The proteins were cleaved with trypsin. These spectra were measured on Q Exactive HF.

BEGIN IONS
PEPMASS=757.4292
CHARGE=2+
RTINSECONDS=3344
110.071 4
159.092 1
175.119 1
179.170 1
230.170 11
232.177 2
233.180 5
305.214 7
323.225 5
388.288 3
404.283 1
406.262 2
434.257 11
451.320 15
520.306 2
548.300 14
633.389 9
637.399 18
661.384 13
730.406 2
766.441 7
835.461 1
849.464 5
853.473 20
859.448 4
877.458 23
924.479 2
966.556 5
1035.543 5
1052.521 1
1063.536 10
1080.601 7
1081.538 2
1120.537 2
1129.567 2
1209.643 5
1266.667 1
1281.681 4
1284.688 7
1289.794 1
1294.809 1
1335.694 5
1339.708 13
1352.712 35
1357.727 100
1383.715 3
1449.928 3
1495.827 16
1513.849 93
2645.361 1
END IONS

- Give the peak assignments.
  451.320	y1 +K[TMTpro]
637.399	y2 +W
766.441	y3 +E
853.473	y4 +S
966.556	y5 +I
1080.601	y6 +N
434.257	b1 +[TMTpro]-E
548.300	b2 +N
661.384	b3 +I
877.458	b5 +SE
1063.536	b6 +W
835.461	y4-H2O
730.406	b4-H2O
859.448	b5-H2O
406.262	a1
520.306	a2
633.389	a3
849.464	a5
1035.543	a6
1513.849	p
159.092	immonium W
305.214	intact tag

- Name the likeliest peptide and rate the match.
  [TMTpro]-ENISEWK[TMTpro]
Probability: 99%
Other candidates: none close

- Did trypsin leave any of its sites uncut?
  It has none.

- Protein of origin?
  Ribose-phosphate pyrophosphokinase 1 (Prps1l3, A0A0G2JSV3), residues 157 to 163.

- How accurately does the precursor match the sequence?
  Compared with the calculated m/z (757.4289), the error amounts to +0.3 ppm.